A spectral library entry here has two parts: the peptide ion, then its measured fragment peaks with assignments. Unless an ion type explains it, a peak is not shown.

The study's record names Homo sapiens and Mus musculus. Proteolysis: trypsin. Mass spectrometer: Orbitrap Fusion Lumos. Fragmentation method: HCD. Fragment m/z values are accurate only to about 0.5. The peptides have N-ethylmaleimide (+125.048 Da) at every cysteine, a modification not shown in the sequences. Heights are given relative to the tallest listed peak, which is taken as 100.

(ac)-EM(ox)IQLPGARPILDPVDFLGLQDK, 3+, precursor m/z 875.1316
(262.14,10) (y2),(301.21,30) (b2-H2O),(319.17,11) (b2),(373.23,11) (y3-NH3),(390.31,6) (y3),
(560.28,15) (y5 or b4),(566.34,7) (y10++),(820.46,26) (y7),(821.45,13) (y7 iso1),(863.58,7) (y15++),
(935.53,15) (y8),(976.20,100) (y18++ or b17++),(1032.77,29) (y19++ or b18++),(1096.87,15) (y20++),(1131.63,24) (y10),
(1132.71,14) (y10 iso1),(1144.27,5) (y21-H2O++),(1153.61,35) (y21++)
Estimated confidence: strong